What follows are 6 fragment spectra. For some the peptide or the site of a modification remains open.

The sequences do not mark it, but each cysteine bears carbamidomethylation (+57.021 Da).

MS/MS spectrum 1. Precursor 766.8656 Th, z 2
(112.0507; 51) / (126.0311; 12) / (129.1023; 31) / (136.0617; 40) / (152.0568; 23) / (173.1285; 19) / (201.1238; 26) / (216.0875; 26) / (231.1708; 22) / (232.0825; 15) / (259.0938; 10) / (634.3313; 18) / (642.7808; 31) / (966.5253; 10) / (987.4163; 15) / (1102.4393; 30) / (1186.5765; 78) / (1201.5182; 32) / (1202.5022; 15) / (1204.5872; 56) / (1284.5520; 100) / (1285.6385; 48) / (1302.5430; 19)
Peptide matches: {"KSSPS(ph)PPPEDVTVI": 0.60, "KSS(ph)PSPPPEDVTVI": 0.25, "KS(ph)SPSPPPEDVTVI": 0.05}
Too few site-determining ions to place the modification firmly.
Fragment matches under the best match: y2+ = 231.17; y9+ = 966.53; b9+ = 987.42; b10+ = 1102.44; b11+ = 1201.52; b12+ = 1302.54; b12-H3PO4+ = 1204.59; b12-H2O+ = 1284.55; b12-H2O++ = 642.78; VT-CO internal = 173.13; VT internal = 201.12

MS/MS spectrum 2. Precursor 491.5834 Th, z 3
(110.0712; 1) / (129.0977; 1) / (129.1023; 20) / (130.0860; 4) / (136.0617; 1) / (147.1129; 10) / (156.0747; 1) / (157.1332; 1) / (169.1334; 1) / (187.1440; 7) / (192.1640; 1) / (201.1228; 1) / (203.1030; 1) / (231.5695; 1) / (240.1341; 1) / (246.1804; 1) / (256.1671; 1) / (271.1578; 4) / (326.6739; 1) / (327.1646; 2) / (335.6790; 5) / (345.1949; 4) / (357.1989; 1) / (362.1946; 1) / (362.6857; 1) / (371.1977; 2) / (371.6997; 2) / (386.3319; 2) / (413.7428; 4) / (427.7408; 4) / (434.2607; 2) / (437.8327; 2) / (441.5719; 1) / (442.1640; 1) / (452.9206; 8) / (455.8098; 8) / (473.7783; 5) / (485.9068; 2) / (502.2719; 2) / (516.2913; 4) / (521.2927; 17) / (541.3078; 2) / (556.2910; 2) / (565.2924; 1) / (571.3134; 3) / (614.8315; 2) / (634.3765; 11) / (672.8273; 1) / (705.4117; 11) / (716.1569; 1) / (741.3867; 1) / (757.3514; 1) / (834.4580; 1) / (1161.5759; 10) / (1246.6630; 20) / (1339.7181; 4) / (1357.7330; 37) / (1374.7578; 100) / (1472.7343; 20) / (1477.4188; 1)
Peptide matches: {"KSQS(ph)KEALSSTVK": 0.95}
Fragment matches: y1+ = 147.11; y2+ = 246.18; y4+ = 434.26; y5+ = 521.29; y6+ = 634.38; y7+ = 705.41; y8+ = 834.46; y12++ = 672.83; y1-H2O+ = 129.10; y1-NH3+ = 130.09; y10-H3PO4++ = 516.29; y12-H3PO4+ = 1246.66; b3-NH3+ = 327.16; b5-H3PO4+ = 541.31; b5-H3PO4++ = 271.16; b6-H3PO4++ = 335.68; b7-H3PO4+ = 741.39; b7-H3PO4++ = 371.20; b8-H3PO4++ = 427.74; b11-H3PO4++ = 565.29; b12-H3PO4++ = 614.83; p-NH3+++ = 485.91; p+ = 1472.73

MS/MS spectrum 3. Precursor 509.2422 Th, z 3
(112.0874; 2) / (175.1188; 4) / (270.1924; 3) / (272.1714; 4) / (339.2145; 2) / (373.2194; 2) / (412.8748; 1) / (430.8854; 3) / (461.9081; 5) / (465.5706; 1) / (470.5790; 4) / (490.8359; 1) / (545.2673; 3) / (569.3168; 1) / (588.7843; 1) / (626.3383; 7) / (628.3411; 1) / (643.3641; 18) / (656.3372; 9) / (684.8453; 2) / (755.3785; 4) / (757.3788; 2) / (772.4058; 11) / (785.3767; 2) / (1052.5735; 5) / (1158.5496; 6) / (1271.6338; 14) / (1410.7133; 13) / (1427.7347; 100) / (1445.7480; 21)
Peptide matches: {"RLS(ph)STEEGGRTPR": 0.95}
Fragment matches: y1+ = 175.12; y2+ = 272.17; y3+ = 373.22; y6+ = 643.36; y7+ = 772.41; y10++ = 545.27; b2+ = 270.19; y5-NH3+ = 569.32; y6-NH3+ = 626.34; y7-NH3+ = 755.38; y11-H3PO4+ = 1158.55; y12-H3PO4+ = 1271.63; b3-H3PO4+ = 339.21; b6-H3PO4+ = 656.34; b7-H3PO4+ = 785.38; imm R-NH3 = 112.09

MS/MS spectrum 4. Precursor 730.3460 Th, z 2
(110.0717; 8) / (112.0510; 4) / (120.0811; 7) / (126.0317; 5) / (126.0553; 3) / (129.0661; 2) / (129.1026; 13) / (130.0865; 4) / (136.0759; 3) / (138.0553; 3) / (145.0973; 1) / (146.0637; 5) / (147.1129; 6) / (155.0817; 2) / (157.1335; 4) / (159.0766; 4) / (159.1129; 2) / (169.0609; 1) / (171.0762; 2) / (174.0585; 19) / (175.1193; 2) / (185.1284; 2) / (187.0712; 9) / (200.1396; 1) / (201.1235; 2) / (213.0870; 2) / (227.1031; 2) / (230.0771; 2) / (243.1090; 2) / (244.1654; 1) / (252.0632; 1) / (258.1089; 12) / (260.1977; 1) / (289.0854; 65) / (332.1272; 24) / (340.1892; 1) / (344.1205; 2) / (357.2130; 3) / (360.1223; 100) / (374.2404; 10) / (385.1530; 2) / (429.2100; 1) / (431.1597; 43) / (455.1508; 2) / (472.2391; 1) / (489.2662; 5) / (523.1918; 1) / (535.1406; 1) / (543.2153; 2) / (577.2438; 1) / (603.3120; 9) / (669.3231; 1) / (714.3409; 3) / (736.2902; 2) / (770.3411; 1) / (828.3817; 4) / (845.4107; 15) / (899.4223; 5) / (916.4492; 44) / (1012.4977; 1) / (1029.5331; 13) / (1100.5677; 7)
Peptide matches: {"(ac)-MDAAIANQNDNLK": 0.99}
Fragment matches: y1+ = 147.11; y2+ = 260.20; y3+ = 374.24; y4+ = 489.27; y5+ = 603.31; y7+ = 845.41; y8+ = 916.45; y9+ = 1029.53; y10+ = 1100.57; b1+ = 174.06; b2+ = 289.09; b3+ = 360.12; b4+ = 431.16; y1-H2O+ = 129.10; y1-NH3+ = 130.09; y3-NH3+ = 357.21; y4-NH3+ = 472.24; y6-NH3+ = 714.34; y7-NH3+ = 828.38; y8-NH3+ = 899.42; y9-NH3+ = 1012.50; a1+ = 146.06; a3+ = 332.13; AI-CO internal = 157.13; DA-CO internal = 159.08; AI internal = 185.13; DA internal = 187.07; ND internal = 230.08; NQ internal = 243.11; DAA internal = 258.11; NDN internal = 344.12

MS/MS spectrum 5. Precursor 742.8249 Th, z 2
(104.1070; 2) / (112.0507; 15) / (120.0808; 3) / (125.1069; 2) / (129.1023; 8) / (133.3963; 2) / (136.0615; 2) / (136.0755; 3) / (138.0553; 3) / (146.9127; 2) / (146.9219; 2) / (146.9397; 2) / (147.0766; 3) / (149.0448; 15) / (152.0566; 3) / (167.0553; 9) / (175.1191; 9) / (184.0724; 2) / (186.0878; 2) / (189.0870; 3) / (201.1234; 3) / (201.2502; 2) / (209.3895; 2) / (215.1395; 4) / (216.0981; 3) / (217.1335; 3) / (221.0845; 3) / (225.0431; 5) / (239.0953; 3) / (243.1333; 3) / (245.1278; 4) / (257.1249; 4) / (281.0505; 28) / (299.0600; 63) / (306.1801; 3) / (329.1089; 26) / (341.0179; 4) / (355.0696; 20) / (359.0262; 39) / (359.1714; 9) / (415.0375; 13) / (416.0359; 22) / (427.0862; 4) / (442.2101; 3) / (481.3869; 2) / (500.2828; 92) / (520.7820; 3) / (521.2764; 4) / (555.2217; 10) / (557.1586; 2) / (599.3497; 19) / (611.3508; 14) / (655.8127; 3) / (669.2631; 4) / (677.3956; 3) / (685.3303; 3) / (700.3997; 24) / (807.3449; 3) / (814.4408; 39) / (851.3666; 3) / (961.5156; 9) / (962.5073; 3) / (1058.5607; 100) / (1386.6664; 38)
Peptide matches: {"SS(ph)GDPFNTVPVER": 0.50, "S(ph)SGDPFNTVPVER": 0.45}
Too few site-determining ions to place the modification firmly.
Fragment matches under the best match: y1+ = 175.12; y4+ = 500.28; y5+ = 599.35; y6+ = 700.40; y7+ = 814.44; y8+ = 961.52; y9+ = 1058.56; b4+ = 427.09; y9-H2O++ = 520.78; y9-NH3++ = 521.28; b4-H3PO4+ = 329.11; TV internal = 201.12; NT internal = 216.10; PF-CO internal = 217.13; PF internal = 245.13; PFN internal = 359.17; imm F = 120.08

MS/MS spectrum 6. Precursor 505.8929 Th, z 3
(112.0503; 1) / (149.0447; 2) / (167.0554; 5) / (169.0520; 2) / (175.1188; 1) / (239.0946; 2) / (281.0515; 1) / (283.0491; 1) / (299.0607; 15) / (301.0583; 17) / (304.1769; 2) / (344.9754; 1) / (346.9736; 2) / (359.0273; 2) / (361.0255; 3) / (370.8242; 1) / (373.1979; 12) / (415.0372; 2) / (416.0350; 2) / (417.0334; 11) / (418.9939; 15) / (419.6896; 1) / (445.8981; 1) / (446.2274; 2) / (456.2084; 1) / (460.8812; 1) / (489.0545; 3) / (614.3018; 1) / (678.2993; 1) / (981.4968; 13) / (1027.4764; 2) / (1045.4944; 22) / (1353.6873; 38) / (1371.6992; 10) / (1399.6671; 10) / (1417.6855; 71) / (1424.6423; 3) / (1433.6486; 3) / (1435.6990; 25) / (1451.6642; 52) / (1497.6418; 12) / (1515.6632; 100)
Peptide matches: {"RFS(ph)PNRGQM(ox)GNR": 0.90}
Fragment matches: y1+ = 175.12; y6+ = 678.30; y9+ = 1045.49; b2+ = 304.18; b6++ = 419.69; y6-CH4SO+ = 614.30; y9-CH4SO+ = 981.50; b3-H3PO4+ = 373.20; p+ = 1515.66

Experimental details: Source organism: Exaiptasia diaphana. Phosphoproteomics of the sea anemone Aiptasia comparing aposymbiotic (symbiont-free) and symbiotic anemones. Proteins were subjected to digestion with trypsin. These are deconvoluted peaks, so an ion of higher charge, the precursor included, can appear at its 1+ m/z.